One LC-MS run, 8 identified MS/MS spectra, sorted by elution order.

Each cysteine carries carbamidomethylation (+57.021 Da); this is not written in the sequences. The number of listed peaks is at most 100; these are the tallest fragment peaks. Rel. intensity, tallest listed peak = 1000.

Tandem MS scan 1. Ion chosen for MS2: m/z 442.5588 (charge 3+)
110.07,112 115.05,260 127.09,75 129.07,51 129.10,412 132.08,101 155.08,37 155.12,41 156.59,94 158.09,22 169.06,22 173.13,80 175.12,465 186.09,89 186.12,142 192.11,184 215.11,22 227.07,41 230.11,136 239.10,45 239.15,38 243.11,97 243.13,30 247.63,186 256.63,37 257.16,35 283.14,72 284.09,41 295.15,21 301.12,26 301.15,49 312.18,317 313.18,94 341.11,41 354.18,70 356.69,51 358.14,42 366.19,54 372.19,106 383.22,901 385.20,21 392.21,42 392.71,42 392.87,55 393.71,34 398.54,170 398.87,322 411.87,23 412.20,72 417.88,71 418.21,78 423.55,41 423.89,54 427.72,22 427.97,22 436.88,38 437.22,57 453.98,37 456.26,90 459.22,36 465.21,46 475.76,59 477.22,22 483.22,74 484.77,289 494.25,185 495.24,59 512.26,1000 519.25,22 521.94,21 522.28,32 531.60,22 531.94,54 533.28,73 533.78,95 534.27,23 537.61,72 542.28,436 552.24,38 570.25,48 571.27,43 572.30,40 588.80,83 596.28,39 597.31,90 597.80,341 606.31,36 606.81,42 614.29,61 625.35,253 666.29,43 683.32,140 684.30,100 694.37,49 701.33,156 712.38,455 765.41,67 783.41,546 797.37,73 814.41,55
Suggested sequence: GGQDGKASLEAHR
Posterior probability: 0.99
Mods: none
Elemental formula: C53H88N20O20
Protein: Serine/threonine-protein phosphatase 6 regulatory subunit 2 (PPP6R2, O75170)
Organism: Homo sapiens
Marked peaks:
175.12  y_1
312.18  y_2
156.59  y_2^2
383.22  y_3
192.11  y_3^2
512.26  y_4
256.63  y_4^2
625.35  y_5
313.18  y_5^2
712.38  y_6
356.69  y_6^2
783.41  y_7
392.21  y_7^2
456.26  y_8^2
484.77  y_9^2
542.28  y_10^2
606.31  y_11^2
423.55  y_12^3
115.05  b_2
243.11  b_3
358.14  b_4
614.29  b_7
701.33  b_8
814.41  b_9
158.09  y_1-NH3
295.15  y_2-NH3
366.19  y_3-NH3
494.25  y_4-H2O
247.63  y_4-H2O^2
694.37  y_6-H2O
765.41  y_7-H2O
475.76  y_9-H2O^2
533.28  y_10-H2O^2
597.31  y_11-H2O^2
597.80  y_11-NH3^2
341.11  b_4-NH3
596.28  b_7-H2O
215.11  a_3
436.88  prec-NH3^3
186.09  internal GQ
186.12  internal GK
243.13  internal LE
257.16  internal GKA
301.15  internal DGK
372.19  internal DGKA
110.07  imm(H)
392.71  y_7^2 isotope
423.89  y_12^3 isotope
437.22  prec-NH3^3 isotope
533.78  y_10-H2O^2 isotope

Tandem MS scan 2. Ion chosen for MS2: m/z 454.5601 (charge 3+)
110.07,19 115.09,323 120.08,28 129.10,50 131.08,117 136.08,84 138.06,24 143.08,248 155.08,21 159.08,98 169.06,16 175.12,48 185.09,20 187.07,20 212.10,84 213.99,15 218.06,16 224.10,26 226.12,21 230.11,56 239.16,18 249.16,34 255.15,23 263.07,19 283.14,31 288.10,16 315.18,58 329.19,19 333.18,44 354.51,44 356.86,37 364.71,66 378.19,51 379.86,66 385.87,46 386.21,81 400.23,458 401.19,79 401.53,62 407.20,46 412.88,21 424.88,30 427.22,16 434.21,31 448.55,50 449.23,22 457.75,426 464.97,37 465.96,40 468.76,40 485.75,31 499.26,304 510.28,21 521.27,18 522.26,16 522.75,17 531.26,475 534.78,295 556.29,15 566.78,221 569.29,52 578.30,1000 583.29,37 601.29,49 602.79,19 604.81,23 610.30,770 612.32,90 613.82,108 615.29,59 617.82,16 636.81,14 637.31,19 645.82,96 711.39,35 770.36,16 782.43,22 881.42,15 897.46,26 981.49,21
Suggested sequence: AASAM(+15.99)DAVSRGPGR
Posterior probability: 0.99
Mods: oxidation on M5
Elemental formula: C53H92N20O20S
Protein: Serine/threonine-protein phosphatase 6 regulatory subunit 2 (PPP6R2, O75170)
Organism: Homo sapiens
Marked peaks:
175.12  y_1
329.19  y_3
386.21  y_4
315.18  y_6^2
364.71  y_7^2
400.23  y_8^2
457.75  y_9^2
531.26  y_10^2
566.78  y_11^2
378.19  y_11^3
610.30  y_12^2
407.20  y_12^3
645.82  y_13^2
143.08  b_2
230.11  b_3
612.32  y_6-NH3
711.39  y_7-NH3
782.43  y_8-NH3
897.46  y_9-NH3
449.23  y_9-NH3^2
499.26  y_10-CH4SO^2
522.26  y_10-H2O^2
522.75  y_10-NH3^2
534.78  y_11-CH4SO^2
578.30  y_12-CH4SO^2
601.29  y_12-H2O^2
613.82  y_13-CH4SO^2
636.81  y_13-H2O^2
212.10  b_3-H2O
283.14  b_4-H2O
115.09  a_2
448.55  prec-H2O^3
131.08  internal AS-CO
155.08  internal GP
159.08  internal AS
187.07  internal DA
263.07  internal M(+15.99)D
637.31  y_13-H2O^2 isotope

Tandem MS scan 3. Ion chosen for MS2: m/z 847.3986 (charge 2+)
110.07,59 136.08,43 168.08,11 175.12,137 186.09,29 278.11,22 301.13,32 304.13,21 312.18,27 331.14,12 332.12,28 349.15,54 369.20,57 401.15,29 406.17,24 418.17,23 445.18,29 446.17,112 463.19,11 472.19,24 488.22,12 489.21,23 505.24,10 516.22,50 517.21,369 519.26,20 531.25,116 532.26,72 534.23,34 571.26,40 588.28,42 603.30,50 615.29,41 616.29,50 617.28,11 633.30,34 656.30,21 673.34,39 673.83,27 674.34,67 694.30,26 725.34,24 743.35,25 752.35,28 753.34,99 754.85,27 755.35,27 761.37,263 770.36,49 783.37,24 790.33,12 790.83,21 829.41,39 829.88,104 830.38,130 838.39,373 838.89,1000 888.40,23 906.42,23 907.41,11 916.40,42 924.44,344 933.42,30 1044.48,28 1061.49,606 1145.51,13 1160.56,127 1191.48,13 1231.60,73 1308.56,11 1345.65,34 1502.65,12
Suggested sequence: QGYNAVHYSAAYGHR
Posterior probability: 0.99
Mods: none
Elemental formula: C75H104N24O22
Protein: Serine/threonine-protein phosphatase 6 regulatory ankyrin repeat subunit A (ANKRD28, O15084)
Organism: Homo sapiens
Marked peaks:
175.12  y_1
312.18  y_2
369.20  y_3
532.26  y_4
603.30  y_5
674.34  y_6
761.37  y_7
924.44  y_8
1061.49  y_9
531.25  y_9^2
1160.56  y_10
1231.60  y_11
1345.65  y_12
754.85  y_13^2
783.37  y_14^2
186.09  b_2
349.15  b_3
463.19  b_4
534.23  b_5
633.30  b_6
770.36  b_7
933.42  b_8
743.35  y_7-H2O
906.42  y_8-H2O
907.41  y_8-NH3
1044.48  y_9-NH3
168.08  b_2-H2O
331.14  b_3-H2O
332.12  b_3-NH3
445.18  b_4-H2O
446.17  b_4-NH3
516.22  b_5-H2O
517.21  b_5-NH3
615.29  b_6-H2O
752.35  b_7-H2O
753.34  b_7-NH3
916.40  b_8-NH3
1145.51  b_11-NH3
1308.56  b_12-NH3
1502.65  b_14-NH3
838.39  prec-H2O^2
838.89  prec-NH3^2
278.11  internal YN
301.13  internal HY
406.17  internal GYNA
110.07  imm(H)
136.08  imm(Y)
755.35  y_13^2 isotope

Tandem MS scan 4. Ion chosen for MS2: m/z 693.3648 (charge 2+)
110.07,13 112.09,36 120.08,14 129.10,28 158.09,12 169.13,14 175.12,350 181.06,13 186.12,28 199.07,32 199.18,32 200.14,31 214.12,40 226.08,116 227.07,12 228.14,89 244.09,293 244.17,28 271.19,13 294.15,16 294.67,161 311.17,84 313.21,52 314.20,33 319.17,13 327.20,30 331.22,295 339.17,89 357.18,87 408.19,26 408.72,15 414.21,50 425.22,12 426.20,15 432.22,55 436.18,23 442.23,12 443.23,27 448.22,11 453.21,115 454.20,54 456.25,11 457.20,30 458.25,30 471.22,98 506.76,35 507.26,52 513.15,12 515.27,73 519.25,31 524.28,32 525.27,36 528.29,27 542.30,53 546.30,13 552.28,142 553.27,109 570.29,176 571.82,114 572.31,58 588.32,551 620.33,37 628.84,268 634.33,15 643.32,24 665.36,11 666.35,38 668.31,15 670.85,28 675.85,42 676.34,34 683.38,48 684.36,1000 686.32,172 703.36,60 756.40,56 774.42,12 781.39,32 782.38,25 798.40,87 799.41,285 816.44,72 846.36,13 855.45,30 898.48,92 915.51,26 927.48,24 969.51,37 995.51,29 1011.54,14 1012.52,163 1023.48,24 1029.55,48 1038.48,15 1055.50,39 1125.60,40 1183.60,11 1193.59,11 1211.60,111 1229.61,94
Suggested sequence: ENINVLDQERR
Posterior probability: 0.99
Mods: none
Elemental formula: C56H96N20O21
Protein: Serine/threonine-protein phosphatase 6 regulatory ankyrin repeat subunit C (ANKRD52, Q8NB46)
Organism: Homo sapiens
Marked peaks:
175.12  y_1
331.22  y_2
588.32  y_4
703.36  y_5
816.44  y_6
408.72  y_6^2
915.51  y_7
458.25  y_7^2
1029.55  y_8
515.27  y_8^2
571.82  y_9^2
628.84  y_10^2
244.09  b_2
357.18  b_3
471.22  b_4
570.29  b_5
683.38  b_6
798.40  b_7
1055.50  b_9
1211.60  b_10
158.09  y_1-NH3
313.21  y_2-H2O
314.20  y_2-NH3
443.23  y_3-NH3
686.32  y_5-NH3
799.41  y_6-NH3
898.48  y_7-NH3
1011.54  y_8-H2O
1012.52  y_8-NH3
506.76  y_8-NH3^2
1125.60  y_9-NH3
620.33  y_10-NH3^2
226.08  b_2-H2O
227.07  b_2-NH3
339.17  b_3-H2O
453.21  b_4-H2O
454.20  b_4-NH3
552.28  b_5-H2O
553.27  b_5-NH3
665.36  b_6-H2O
666.35  b_6-NH3
781.39  b_7-NH3
1038.48  b_9-NH3
1193.59  b_10-H2O
684.36  prec-H2O^2
186.12  internal NV-CO
200.14  internal NI-CO
214.12  internal NV
228.14  internal NI
327.20  internal INV
414.21  internal QER
442.23  internal NVLD
456.25  internal VLDQ
112.09  imm(R-NH3)

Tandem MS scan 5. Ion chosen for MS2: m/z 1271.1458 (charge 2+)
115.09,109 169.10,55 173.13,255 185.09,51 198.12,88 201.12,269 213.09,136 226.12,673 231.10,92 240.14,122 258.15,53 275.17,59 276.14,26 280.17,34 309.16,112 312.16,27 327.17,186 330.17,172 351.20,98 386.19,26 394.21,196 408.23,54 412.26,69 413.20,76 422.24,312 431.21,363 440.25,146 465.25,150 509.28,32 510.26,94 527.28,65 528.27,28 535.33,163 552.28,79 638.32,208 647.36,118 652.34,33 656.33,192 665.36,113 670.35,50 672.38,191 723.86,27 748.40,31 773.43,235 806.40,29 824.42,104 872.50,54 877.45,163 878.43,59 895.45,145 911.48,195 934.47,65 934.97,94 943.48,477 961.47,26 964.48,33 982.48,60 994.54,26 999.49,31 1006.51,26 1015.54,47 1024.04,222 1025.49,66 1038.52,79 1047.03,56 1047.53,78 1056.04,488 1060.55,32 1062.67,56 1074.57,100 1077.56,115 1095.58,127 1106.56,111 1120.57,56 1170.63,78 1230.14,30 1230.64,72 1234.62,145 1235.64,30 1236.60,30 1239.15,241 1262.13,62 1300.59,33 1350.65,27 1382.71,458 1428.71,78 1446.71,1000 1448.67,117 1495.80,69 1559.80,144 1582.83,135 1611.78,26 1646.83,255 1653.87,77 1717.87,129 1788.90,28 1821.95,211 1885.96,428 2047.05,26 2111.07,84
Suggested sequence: SLETPQPAASLPDNTM(+15.99)VTHLFQK
Posterior probability: 0.99
Mods: oxidation on M16
Elemental formula: C111H177N29O37S
Protein: Serine/threonine-protein phosphatase 6 regulatory subunit 2 (PPP6R2, O75170)
Organism: Homo sapiens
Marked peaks:
275.17  y_2
422.24  y_3
535.33  y_4
672.38  y_5
773.43  y_6
872.50  y_7
1120.57  y_9
1234.62  y_10
1446.71  y_12
723.86  y_12^2
1559.80  y_13
1646.83  y_14
1717.87  y_15
1788.90  y_16
1885.96  y_17
943.48  y_17^2
2111.07  y_19
1056.04  y_19^2
1106.56  y_20^2
201.12  b_2
330.17  b_3
431.21  b_4
528.27  b_5
656.33  b_6
824.42  b_8
895.45  b_9
982.48  b_10
1095.58  b_11
258.15  y_2-NH3
1170.63  y_10-CH4SO
1382.71  y_12-CH4SO
1428.71  y_12-H2O
1495.80  y_13-CH4SO
1582.83  y_14-CH4SO
1653.87  y_15-CH4SO
1821.95  y_17-CH4SO
911.48  y_17-CH4SO^2
934.47  y_17-H2O^2
934.97  y_17-NH3^2
1024.04  y_19-CH4SO^2
1047.03  y_19-H2O^2
1047.53  y_19-NH3^2
1074.57  y_20-CH4SO^2
312.16  b_3-H2O
413.20  b_4-H2O
510.26  b_5-H2O
638.32  b_6-H2O
806.40  b_8-H2O
877.45  b_9-H2O
878.43  b_9-NH3
964.48  b_10-H2O
1077.56  b_11-H2O
173.13  a_2
1239.15  prec-CH4SO^2
1262.13  prec-H2O^2
169.10  internal PA
185.09  internal PD-CO
198.12  internal PQ-CO
213.09  internal PD
226.12  internal PQ
231.10  internal ET
240.14  internal PAA
276.14  internal FQ
309.16  internal TPQ-H2O
327.17  internal TPQ
394.21  internal PQPA
440.25  internal PAASL
552.28  internal PQPAAS

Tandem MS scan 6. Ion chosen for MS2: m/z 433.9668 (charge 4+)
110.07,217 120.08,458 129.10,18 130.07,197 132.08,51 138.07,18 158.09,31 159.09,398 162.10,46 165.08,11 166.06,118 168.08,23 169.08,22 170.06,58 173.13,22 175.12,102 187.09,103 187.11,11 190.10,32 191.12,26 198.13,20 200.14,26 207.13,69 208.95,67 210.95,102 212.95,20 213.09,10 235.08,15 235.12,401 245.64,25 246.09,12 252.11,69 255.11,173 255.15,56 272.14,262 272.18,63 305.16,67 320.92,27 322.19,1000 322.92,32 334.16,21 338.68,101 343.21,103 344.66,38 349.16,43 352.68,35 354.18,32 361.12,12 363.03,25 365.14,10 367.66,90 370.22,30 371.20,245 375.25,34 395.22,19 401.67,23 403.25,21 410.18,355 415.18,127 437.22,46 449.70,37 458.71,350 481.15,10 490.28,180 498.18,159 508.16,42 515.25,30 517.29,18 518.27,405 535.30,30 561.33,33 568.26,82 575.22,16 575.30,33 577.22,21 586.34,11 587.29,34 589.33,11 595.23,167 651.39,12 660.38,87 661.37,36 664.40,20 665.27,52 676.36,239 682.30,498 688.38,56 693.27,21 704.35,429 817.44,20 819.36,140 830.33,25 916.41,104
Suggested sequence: DRVFWLPHNMDFR
Posterior probability: 0.99
Mods: none
Elemental formula: C80H113N23O19S
Protein: DNA-directed RNA polymerase, mitochondrial (POLRMT, O00411)
Organism: Homo sapiens
Marked peaks:
175.12  y_1
322.19  y_2
437.22  y_3
568.26  y_4
682.30  y_5
819.36  y_6
410.18  y_6^2
916.41  y_7
458.71  y_7^2
515.25  y_8^2
272.14  b_2
371.20  b_3
518.27  b_4
704.35  b_5
352.68  b_5^2
817.44  b_6
158.09  y_1-NH3
305.16  y_2-NH3
665.27  y_5-NH3
401.67  y_6-NH3^2
449.70  y_7-H2O^2
255.11  b_2-NH3
354.18  b_3-NH3
343.21  a_3
490.28  a_4
676.36  a_5
207.13  internal PH-CO
235.12  internal PH
246.09  internal NM
252.11  internal HN
334.16  internal FW
349.16  internal PHN
361.12  internal NMD
403.25  internal RVF
498.18  internal HNMD
589.33  internal RVFW
595.23  internal PHNMD
110.07  imm(H)
120.08  imm(F)
159.09  imm(W)

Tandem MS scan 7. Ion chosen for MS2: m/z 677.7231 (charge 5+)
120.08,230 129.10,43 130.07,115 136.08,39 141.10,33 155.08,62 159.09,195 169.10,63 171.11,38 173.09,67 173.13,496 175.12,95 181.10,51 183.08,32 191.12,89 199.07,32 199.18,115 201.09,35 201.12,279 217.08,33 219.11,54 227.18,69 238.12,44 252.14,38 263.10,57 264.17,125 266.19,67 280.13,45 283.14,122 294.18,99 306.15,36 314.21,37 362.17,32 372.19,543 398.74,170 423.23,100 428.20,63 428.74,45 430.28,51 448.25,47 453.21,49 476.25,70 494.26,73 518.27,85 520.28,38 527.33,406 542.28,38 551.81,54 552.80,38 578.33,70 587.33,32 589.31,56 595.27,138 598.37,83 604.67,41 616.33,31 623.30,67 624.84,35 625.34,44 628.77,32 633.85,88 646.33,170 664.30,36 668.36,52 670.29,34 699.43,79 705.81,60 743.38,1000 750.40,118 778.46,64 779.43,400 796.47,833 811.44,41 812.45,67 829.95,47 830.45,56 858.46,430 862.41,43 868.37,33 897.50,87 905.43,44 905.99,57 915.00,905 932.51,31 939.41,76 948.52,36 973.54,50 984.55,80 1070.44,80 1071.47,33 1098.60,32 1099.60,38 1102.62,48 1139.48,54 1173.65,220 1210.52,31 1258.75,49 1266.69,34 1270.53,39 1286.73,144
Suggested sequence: EAPPVEGDSEGAMWTAVFDEPANSTPTAPGVVR
Posterior probability: 0.90
Mods: none
Elemental formula: C147H222N38O52S
Protein: Serine/threonine-protein phosphatase 6 regulatory subunit 2 (PPP6R2, O75170)
Organism: Homo sapiens
Marked peaks:
175.12  y_1
430.28  y_4
527.33  y_5
264.17  y_5^2
598.37  y_6
796.47  y_8
398.74  y_8^2
984.55  y_10
1098.60  y_11
1266.69  y_13
633.85  y_13^2
201.09  b_2
494.26  b_5
623.30  b_6
1139.48  b_12
1270.53  b_13
778.46  y_8-H2O
624.84  y_13-H2O^2
625.34  y_13-NH3^2
183.08  b_2-H2O
280.13  b_3-H2O
476.25  b_5-H2O
173.09  a_2
283.14  internal PAN
294.18  internal PPV
362.17  internal VFD
423.23  internal PPVE
120.08  imm(F)
159.09  imm(W)
1099.60  y_11 isotope

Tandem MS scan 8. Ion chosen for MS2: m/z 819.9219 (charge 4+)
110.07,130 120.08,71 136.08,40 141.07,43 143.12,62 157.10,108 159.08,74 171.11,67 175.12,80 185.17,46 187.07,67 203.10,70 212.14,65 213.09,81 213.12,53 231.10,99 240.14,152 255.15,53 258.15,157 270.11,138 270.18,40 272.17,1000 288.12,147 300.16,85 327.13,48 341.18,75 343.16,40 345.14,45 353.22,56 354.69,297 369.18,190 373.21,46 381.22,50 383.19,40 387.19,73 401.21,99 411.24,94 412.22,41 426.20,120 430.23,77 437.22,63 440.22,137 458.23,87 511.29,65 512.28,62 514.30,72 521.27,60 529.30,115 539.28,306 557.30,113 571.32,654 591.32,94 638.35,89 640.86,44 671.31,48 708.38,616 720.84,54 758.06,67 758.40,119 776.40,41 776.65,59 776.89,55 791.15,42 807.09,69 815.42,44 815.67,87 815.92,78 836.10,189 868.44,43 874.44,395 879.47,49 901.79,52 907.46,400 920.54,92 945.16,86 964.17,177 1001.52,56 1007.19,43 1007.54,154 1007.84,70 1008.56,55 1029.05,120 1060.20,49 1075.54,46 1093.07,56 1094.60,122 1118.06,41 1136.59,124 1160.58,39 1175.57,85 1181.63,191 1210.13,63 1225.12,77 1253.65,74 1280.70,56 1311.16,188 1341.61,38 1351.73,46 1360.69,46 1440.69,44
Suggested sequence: VGTEGLVDSFSQGLERSYAVSSSVLHGIEPR
Posterior probability: 0.99
Mods: none
Elemental formula: C142H226N40O49
Protein: Serine/threonine-protein phosphatase 6 regulatory subunit 2 (PPP6R2, O75170)
Organism: Homo sapiens
Marked peaks:
175.12  y_1
272.17  y_2
401.21  y_3
514.30  y_4
571.32  y_5
708.38  y_6
354.69  y_6^2
411.24  y_7^2
920.54  y_8
1094.60  y_10
1181.63  y_11
591.32  y_11^2
1280.70  y_12
640.86  y_12^2
1351.73  y_13
879.47  y_16^2
1029.05  y_19^2
1093.07  y_20^2
1136.59  y_21^2
758.06  y_21^3
1210.13  y_22^2
807.09  y_22^3
1253.65  y_23^2
836.10  y_23^3
1311.16  y_24^2
874.44  y_24^3
1360.69  y_25^2
907.46  y_25^3
945.16  y_26^3
964.17  y_27^3
157.10  b_2
258.15  b_3
387.19  b_4
557.30  b_6
255.15  y_2-NH3
240.14  b_3-H2O
369.18  b_4-H2O
426.20  b_5-H2O
539.28  b_6-H2O
638.35  b_7-H2O
529.30  a_6
815.42  prec-H2O^4
815.67  prec-NH3^4
141.07  internal GT-H2O
143.12  internal GL-CO
159.08  internal GT
171.11  internal GL
187.07  internal EG
203.10  internal TE-CO
213.09  internal TE-H2O
231.10  internal TE
270.11  internal GTE-H2O
270.18  internal GLV
288.12  internal GTE
300.16  internal EGL
345.14  internal GTEG
437.22  internal HGIE
110.07  imm(H)
120.08  imm(F)
136.08  imm(Y)
758.40  y_21^3 isotope
815.92  prec-NH3^4 isotope

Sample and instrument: The sample was prepared from Homo sapiens. Proteins were proteolysed with trypsin. Fragmentation mode: HCD.